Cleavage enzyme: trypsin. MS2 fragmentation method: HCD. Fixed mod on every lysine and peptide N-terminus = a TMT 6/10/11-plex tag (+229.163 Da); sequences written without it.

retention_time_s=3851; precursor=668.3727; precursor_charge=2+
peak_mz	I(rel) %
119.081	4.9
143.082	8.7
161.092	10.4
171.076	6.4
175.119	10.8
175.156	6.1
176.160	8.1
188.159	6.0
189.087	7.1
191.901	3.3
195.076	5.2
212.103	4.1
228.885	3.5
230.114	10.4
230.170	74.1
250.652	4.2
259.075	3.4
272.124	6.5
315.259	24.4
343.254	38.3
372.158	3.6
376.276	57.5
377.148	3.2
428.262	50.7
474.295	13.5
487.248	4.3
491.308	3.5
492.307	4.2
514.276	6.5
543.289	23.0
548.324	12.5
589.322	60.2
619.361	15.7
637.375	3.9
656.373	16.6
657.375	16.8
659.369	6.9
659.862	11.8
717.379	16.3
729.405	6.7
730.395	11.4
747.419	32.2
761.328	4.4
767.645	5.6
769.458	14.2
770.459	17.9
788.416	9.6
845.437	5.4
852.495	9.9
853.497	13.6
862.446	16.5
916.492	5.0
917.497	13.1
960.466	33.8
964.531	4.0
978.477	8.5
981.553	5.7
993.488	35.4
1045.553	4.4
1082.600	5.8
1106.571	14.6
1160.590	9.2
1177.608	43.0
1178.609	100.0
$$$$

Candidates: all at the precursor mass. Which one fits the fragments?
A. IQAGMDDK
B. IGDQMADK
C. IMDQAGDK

Selected: C, IMDQAGDK. Matched b and y ions per candidate: 6 for A, 6 for B and 14 for C.

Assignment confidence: 99%
Peak annotations: tag ion 230.17; b3 589.32; y1 376.28; b1 343.25; y7 993.49; b7 960.47; y5 747.42; a1 315.26; y6 862.45; b4 717.38; y4 619.36; b2 474.30; y3 548.32; p-NH3²⁺ 659.86; y5-NH3 730.40; b5 788.42; p-H2O²⁺ 659.37; y5-H2O 729.41; b6 845.44; y2 491.31